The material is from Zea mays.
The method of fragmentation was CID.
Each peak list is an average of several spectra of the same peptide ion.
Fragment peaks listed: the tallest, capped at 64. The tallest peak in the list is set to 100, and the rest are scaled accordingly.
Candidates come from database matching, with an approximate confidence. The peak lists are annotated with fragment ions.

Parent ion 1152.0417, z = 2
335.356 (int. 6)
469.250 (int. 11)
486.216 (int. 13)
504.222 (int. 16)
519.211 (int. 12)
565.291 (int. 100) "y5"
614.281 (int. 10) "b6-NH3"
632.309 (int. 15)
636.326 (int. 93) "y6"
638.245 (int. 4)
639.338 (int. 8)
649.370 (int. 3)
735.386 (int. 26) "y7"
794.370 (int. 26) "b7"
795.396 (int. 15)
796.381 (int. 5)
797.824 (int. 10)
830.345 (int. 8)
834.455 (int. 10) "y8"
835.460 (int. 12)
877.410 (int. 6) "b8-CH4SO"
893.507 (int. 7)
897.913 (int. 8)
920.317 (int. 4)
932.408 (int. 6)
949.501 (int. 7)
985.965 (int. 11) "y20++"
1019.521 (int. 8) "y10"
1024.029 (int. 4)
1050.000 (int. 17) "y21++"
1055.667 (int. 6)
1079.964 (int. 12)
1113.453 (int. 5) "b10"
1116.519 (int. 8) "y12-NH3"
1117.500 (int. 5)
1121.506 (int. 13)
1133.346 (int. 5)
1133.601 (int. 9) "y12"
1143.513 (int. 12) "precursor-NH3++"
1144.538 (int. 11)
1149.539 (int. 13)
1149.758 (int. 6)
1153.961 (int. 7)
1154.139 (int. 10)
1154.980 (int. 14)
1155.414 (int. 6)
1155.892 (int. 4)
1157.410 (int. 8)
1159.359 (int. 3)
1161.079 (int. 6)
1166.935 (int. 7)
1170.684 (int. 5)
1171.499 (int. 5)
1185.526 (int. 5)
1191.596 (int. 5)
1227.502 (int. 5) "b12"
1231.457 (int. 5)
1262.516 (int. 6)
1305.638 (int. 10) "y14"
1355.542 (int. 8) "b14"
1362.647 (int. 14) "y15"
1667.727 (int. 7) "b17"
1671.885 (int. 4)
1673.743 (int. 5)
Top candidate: GFQQGLYM[+15.9949]GN[+0.9840]GGGANVVAPGYTK
ID confidence: confident, 99%
Close rivals: none close
Modifications: oxidation on M8 and deamidation on N10
Molecular formula: C101H151N27O33S
Share of listed intensity explained: 52%
Bond coverage: 14 of 22
Order taken from the database: G1-F2, Q4-Y7, P19-K23